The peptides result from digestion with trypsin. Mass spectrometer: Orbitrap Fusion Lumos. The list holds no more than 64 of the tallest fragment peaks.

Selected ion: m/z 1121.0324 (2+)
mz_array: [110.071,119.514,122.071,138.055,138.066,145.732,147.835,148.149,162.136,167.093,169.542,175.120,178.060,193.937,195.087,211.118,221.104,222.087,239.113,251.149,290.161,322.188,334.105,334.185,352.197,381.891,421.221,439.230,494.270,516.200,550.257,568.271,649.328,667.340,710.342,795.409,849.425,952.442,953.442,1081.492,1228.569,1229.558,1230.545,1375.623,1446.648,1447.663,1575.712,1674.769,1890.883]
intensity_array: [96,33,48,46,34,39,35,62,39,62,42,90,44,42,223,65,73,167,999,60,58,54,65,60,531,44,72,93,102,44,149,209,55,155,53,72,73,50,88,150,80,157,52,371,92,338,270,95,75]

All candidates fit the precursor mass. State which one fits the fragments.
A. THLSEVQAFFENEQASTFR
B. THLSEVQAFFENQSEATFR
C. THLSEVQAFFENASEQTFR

B. Matched fragment ions of the b and y series: 13 for A, 15 for B and 13 for C.

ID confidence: 99%
Assigned peaks: imm. H 110.071 | y1 175.120 | a2 211.118 | b2-H2O 221.104 | b2 239.113 | int HL 251.149 | y2 322.188 | b3-H2O 334.185 | b3 352.197 | b4-H2O 421.221 | b4 439.230 | y4 494.270 | b5-H2O 550.257 | b5 568.271 | b6-H2O 649.328 | b6 667.340 | y6 710.342 | b7 795.409 | b8-NH3 849.425 | y8 952.442 | y9 1081.492 | y10 1228.569 | y11 1375.623 | y12 1446.648